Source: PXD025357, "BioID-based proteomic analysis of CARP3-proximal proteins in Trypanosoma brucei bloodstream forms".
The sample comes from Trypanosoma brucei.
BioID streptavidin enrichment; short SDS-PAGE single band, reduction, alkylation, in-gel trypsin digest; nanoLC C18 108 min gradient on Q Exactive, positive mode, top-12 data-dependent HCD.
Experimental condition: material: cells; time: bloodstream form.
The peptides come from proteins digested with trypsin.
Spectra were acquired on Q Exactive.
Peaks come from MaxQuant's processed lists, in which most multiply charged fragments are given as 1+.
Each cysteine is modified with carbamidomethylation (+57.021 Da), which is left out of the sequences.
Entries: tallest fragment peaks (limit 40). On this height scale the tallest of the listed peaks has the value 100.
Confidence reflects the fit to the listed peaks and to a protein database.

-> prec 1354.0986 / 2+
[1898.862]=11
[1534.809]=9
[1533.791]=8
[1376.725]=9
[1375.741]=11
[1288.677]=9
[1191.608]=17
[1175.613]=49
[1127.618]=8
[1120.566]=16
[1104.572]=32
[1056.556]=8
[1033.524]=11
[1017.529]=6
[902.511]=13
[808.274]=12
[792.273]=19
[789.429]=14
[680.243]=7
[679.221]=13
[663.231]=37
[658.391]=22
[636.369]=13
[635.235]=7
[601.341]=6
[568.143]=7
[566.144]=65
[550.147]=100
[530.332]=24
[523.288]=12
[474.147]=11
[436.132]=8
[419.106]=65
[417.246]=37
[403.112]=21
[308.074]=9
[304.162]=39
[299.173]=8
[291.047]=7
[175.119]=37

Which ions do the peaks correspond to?
- 175.119: y1
- 304.162: y2
- 417.246: y3
- 530.332: y4
- 658.391: y5
- 789.429: y6
- 902.511: y7
- 1017.529: y8
- 1104.572: y9
- 1175.613: y10
- 1375.741: y12
- 308.074: b2
- 436.132: b3
- 419.106: b3-NH3
- 550.147: b4-NH3
- 663.231: b5-NH3
- 792.273: b6-NH3

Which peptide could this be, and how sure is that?
CM[Oxidation]QMLESGSYESIASDLMQLIER
Est. probability: 90%
Close rivals: nothing close

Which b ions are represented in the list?
b2 and b3.